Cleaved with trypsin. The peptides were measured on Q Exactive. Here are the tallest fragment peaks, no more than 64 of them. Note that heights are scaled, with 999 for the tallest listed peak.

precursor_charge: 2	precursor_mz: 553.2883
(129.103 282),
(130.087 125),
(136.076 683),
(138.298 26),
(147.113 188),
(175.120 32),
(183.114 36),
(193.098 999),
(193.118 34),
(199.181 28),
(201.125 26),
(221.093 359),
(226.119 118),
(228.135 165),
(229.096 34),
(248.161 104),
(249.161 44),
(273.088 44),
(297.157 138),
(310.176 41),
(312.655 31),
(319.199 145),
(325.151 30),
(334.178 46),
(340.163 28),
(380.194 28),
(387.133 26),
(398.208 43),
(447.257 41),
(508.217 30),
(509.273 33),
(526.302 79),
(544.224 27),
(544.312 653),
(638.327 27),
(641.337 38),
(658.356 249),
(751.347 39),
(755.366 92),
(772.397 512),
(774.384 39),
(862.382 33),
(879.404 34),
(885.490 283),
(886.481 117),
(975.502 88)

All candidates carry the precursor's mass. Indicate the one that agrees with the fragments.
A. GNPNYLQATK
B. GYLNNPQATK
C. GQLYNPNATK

Answer: B
In terms of matched b and y ions, the counts are 4 for A, 10 for B and 3 for C.

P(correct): 0.99
Ions assigned: 129.103 is y_1-H2O; 130.087 is y_1-NH3; 136.076 is imm(Y); 147.113 is y_1; 193.098 is a_2; 221.093 is b_2; 226.119 is int PQ; 228.135 is int LN; 229.096 is int NN; 248.161 is y_2; 297.157 is int PQA; 319.199 is y_3; 334.178 is b_3; 340.163 is int NPQ; 398.208 is int PQAT; 447.257 is y_4; 526.302 is y_5-H2O; 544.312 is y_5; 658.356 is y_6; 755.366 is y_7-NH3; 772.397 is y_7; 885.490 is y_8